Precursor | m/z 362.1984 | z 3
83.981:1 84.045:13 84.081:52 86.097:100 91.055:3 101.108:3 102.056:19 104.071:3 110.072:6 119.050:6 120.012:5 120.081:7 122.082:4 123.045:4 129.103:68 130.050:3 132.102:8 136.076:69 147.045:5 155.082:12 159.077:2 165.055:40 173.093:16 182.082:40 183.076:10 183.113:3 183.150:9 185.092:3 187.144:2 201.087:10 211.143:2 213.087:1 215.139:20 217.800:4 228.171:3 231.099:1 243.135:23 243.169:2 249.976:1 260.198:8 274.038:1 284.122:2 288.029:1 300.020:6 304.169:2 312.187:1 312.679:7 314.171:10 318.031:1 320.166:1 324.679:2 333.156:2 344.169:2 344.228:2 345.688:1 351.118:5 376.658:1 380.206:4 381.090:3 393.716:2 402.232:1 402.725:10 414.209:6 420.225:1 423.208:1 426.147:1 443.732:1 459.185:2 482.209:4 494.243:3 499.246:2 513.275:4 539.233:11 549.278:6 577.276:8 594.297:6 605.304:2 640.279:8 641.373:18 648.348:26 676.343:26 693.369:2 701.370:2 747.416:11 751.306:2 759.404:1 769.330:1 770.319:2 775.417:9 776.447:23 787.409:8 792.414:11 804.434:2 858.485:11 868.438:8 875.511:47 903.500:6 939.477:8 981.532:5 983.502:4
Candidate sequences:
1. KVAGERYVY, firm
Error: +1.9 ppm | Matched intensity: 34% | Backbone bonds with an ion: 4 of 8 | Observed mass: 1083.573 Da | Order not shown by the fragments: K1-V2, A3-R6
Fragment assignments: imm. E-18 at 84.045; imm. K-17 at 84.081; a1 at 101.108; imm. E at 102.056; imm. Y at 136.076; y1 at 182.082; b2-17 at 211.143; b2 at 228.171; b6-18^2 at 312.187; b6-17^2 at 312.679; b7-18^2 at 393.716; b7^2 at 402.725; b6 at 641.373; a7 at 776.447; b7-17 at 787.409; b7 at 804.434; a8 at 875.511; b8 at 903.500

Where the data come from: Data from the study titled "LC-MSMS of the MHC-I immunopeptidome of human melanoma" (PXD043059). Sample species: Homo sapiens. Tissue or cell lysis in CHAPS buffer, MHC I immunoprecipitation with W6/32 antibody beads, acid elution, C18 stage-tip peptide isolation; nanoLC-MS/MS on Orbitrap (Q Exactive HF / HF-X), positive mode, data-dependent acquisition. Conditions of this sample: extract: MHC class I immunoprecipitated peptides. No protease was used to prepare these peptides.